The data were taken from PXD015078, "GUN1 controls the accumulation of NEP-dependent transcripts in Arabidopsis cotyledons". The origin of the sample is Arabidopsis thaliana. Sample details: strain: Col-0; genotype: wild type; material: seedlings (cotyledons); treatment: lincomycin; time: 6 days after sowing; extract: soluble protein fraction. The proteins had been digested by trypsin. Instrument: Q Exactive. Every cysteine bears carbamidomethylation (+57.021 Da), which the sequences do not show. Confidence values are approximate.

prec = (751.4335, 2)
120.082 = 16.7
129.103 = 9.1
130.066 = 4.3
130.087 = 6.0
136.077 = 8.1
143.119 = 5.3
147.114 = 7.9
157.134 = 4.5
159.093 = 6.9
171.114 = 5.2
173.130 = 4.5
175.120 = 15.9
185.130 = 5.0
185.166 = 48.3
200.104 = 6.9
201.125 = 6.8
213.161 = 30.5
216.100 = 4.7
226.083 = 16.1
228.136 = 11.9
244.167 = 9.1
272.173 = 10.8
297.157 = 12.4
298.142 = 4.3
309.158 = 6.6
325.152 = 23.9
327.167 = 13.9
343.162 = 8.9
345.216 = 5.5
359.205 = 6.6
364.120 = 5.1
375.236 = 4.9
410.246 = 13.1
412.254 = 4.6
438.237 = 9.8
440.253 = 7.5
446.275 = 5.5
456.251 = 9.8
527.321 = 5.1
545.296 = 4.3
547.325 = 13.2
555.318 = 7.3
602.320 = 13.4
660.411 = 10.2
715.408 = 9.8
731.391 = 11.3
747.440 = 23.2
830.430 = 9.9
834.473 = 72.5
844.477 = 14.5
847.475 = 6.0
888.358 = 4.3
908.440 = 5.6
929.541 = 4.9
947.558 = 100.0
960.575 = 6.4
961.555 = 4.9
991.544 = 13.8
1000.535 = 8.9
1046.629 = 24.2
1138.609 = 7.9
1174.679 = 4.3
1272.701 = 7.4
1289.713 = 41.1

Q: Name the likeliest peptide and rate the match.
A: LVS(fo)QVISSLTASLR
Reliability: 90%
Competing matches: none

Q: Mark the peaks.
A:
173.13: int(IS-CO)
175.12: y1
185.17: a2
201.13: int(IS)
213.16: b2
228.14: int(QV)
325.15: int(VS(fo)Q-H2O)
343.16: int(VS(fo)Q)
375.24: y3
438.24: b4-H2O
446.28: y4
456.25: b4
527.32: a5
547.33: y5
555.32: b5
660.41: y6
747.44: y7
834.47: y8
929.54: y9-H2O
947.56: y9
1046.63: y10
1174.68: y11
1289.71: y12